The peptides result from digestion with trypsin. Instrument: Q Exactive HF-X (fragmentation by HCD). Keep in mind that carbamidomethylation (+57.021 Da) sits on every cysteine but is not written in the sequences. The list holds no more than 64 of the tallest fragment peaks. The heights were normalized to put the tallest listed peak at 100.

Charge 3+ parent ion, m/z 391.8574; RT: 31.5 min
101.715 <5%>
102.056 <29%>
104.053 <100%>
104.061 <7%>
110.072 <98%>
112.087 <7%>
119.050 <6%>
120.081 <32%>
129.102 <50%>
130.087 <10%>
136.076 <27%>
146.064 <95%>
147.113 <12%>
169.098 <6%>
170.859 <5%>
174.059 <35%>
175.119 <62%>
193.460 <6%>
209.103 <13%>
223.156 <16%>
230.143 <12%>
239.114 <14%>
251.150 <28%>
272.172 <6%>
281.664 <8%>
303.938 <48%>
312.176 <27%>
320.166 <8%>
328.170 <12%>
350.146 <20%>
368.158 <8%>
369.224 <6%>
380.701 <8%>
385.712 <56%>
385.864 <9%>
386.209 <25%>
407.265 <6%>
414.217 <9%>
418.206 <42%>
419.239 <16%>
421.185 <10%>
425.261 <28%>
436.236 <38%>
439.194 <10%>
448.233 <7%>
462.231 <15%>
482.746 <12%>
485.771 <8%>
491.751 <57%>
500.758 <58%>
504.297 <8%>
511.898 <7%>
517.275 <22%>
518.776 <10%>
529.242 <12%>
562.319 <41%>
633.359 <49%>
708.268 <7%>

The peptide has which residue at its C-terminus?
That is arginine (R).

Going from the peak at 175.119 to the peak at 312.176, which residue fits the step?
The gap amounts to 137.057; the matching residue is histidine (H) at residue mass 137.059.

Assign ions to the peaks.
175.119 is y1 | 312.176 is y2 | 425.261 is y3 | 562.319 is y4 | 281.664 is y4^2 | 633.359 is y5 | 385.712 is y6^2 | 436.236 is y7^2 | 500.758 is y8^2 | 174.059 is b1 | 491.751 is y8-H2O^2 | 146.064 is a1 | 209.103 is internal HA | 223.156 is internal HL-CO | 239.114 is internal TH | 251.150 is internal HL | 350.146 is internal ETH-H2O | 368.158 is internal ETH | 439.194 is internal ETHA | 102.056 is Imm-E | 104.053 is Imm-M | 110.072 is Imm-H | 112.087 is Imm-R-NH3

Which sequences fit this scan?
(ac)-METHAHLHR [secure]

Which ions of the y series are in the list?
y1, y2, y3, y4, y5, y6, y7 and y8.

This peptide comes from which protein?
Bifunctional UDP-N-acetylglucosamine 2-epimerase/N-acetylmannosamine kinase (Gne, Q3UW64), residues 1 to 9.

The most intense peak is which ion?
It is Imm-M at m/z 104.053: the immonium ion of methionine.

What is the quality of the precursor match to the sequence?
Calc. m/z 391.8576, error -0.5 ppm.